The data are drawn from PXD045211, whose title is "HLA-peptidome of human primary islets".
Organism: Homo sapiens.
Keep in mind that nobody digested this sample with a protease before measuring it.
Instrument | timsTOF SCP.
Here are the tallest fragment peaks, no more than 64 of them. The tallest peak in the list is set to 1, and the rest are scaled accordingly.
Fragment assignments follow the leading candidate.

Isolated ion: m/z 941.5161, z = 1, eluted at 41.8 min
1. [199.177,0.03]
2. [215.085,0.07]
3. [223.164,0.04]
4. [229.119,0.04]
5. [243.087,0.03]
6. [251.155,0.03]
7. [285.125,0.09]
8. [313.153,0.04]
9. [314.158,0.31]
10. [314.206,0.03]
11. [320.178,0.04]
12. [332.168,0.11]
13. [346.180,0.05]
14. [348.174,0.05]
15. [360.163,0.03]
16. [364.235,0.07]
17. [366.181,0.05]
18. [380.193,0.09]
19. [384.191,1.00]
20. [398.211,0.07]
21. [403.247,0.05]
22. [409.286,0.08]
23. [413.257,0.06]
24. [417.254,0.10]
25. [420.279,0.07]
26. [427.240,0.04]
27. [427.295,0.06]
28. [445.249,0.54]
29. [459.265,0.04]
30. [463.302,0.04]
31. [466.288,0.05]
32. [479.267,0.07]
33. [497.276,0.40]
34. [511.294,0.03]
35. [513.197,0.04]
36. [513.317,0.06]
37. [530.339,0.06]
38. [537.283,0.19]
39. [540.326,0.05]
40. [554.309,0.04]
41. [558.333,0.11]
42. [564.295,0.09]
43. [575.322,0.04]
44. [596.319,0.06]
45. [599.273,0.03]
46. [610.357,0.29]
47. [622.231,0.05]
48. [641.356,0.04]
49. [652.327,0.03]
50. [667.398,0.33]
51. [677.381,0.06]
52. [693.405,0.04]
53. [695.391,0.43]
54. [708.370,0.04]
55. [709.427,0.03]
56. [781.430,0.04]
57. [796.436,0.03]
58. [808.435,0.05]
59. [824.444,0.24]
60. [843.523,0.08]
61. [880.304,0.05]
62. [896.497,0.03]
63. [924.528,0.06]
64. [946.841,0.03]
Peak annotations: 384.191: y3 | 497.276: y4 | 610.357: y5 | 709.427: y6 | 332.168: b3 | 445.249: b4 | 558.333: b5 | 695.391: b6 | 824.444: b7 | 229.119: y2-H2O | 366.181: y3-H2O | 479.267: y4-H2O | 427.240: b4-H2O | 540.326: b5-H2O | 677.381: b6-H2O | 417.254: a4 | 530.339: a5 | 667.398: a6 | 796.436: a7 | 251.155: int LH | 314.206: int TVL | 364.235: int LLH | 380.193: int LHE | 427.295: int TVLL | 463.302: int VLLH
Sequences that fit:
1. MTVLLHEV, 99%
Mods: none
Mass error: +3.9 ppm
Protein: Zinc transporter SLC39A7 (SLC39A7, Q92504)
Organism: Homo sapiens
Precursor neutral mass: 940.509 Da
Residues the ladder does not order: M1-T2